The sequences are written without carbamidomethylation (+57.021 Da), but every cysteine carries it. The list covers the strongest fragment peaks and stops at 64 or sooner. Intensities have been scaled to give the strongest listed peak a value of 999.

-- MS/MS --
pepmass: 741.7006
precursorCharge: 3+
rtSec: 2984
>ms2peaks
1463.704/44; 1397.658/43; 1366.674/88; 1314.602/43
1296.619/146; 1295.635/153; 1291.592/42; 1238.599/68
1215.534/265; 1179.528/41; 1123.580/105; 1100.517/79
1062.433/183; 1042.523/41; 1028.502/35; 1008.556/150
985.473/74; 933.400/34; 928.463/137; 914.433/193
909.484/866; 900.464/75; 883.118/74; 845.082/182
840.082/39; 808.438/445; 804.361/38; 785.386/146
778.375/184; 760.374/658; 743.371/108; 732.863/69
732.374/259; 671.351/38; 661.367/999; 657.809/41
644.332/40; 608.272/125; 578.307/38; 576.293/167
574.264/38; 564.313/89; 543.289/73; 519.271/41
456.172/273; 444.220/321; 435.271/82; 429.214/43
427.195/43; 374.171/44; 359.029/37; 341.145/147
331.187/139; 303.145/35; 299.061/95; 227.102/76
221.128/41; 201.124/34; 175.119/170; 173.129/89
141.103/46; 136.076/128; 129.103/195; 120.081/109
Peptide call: YRAGAGPSPAGDDVTFPEFLR, 99%
PTMs: none; Bond coverage: 14 of 20; Protein: Carbohydrate sulfotransferase 14 (CHST14, Q8NCH0); Residues: 245-265
Ion assignments: 175.119 y1+ +R, 435.271 y3+ +FL, 564.313 y4+ +E, 661.367 y5+ +P, 331.187 y5++, 808.438 y6+ +F, 909.484 y7+ +T, 1008.556 y8+ +V, 1123.580 y9+ +D, 1238.599 y10+ +D, 1295.635 y11+ +G, 1366.674 y12+ +A, 1463.704 y13+ +P, 732.374 y13++, 519.271 b5+, 576.293 b6+ +G, 760.374 b8+ +PS, 429.214 b9++ +P, 928.463 b10+ +A, 985.473 b11+ +G, 1100.517 b12+ +D, 1215.534 b13+ +D, 608.272 b13++, 1314.602 b14+ +V, 657.809 b14++, 644.332 y5-NH3+, 303.145 b2-NH3+, 1296.619 b14-H2O+, 1397.658 b15-H2O+, 900.464 a10+, 173.129 internal VT-CO, 201.124 internal VT, 227.102 internal PE, 341.145 internal PAGD, 374.171 internal FPE, 456.172 internal PAGDD, 120.081 imm. F, 136.076 imm. Y

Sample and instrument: Sample source (organism): Homo sapiens. The digestion used trypsin. The fragmentation method was HCD.